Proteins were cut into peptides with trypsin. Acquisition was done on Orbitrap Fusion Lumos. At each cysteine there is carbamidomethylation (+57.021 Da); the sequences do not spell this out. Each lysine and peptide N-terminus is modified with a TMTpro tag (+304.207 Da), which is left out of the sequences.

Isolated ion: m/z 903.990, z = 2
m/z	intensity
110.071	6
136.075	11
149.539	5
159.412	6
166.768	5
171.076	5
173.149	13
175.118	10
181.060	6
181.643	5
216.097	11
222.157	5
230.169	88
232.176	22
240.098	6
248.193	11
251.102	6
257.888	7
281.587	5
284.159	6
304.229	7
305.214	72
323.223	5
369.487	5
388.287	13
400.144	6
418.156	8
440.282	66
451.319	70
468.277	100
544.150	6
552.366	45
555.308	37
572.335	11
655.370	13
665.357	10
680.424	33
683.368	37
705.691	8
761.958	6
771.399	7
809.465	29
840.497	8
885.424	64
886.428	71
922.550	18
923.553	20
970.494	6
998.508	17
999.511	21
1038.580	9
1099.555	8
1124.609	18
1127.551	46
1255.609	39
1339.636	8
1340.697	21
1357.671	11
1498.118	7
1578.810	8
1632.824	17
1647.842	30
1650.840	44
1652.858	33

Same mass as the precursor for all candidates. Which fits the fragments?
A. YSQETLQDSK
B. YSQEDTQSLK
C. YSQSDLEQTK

C = YSQSDLEQTK.

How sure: 99%
Assignments:
136.075,imm Y
216.097,int(SQ)
305.214,tag ion
418.156,int(SQSD)
440.282,a1
451.319,y1
468.277,b1
552.366,y2
555.308,b2
655.370,a3
665.357,b3-H2O
680.424,y3
683.368,b3
809.465,y4
885.424,b5
886.428,b5 13C
922.550,y5
923.553,y5 13C
998.508,b6
1099.555,a7
1124.609,y7
1127.551,b7
1255.609,b8
1339.636,b9-NH3